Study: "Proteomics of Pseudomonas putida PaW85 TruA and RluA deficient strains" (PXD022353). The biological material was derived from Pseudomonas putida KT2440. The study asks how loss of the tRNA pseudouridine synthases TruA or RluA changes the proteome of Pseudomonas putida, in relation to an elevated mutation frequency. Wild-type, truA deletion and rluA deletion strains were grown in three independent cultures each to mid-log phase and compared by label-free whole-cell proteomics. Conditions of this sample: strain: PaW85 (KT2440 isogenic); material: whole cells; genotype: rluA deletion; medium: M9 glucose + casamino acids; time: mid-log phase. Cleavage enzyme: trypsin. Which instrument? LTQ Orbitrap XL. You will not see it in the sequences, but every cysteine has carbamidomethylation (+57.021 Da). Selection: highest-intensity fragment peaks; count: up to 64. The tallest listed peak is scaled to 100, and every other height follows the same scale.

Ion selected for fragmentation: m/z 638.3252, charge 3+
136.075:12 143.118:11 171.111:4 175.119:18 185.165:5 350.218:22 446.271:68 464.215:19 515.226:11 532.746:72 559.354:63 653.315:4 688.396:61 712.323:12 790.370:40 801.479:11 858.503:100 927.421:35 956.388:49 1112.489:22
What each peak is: [(175.119, "y1 +R"), (446.271, "y4 +GLT"), (559.354, "y5 +I"), (688.396, "y6 +E"), (801.479, "y7 +L"), (858.503, "y8 +G"), (712.323, "b7"), (956.388, "b9 +ED"), (1112.489, "b11 +VG"), (143.118, "int. GL-CO"), (171.111, "int. GL")]
Suggested sequence: GHESSTLEDVGLEIGLTR - fairly confident
Mods: none
Precursor mass error: -0.0 ppm
Cleavages seen: 8 of 17
Protein match: RNA polymerase sigma factor RpoS (rpoS, Q88ME8)
Residues: 288-305
Organism: Pseudomonas putida
Precursor neutral mass: 1911.954 Da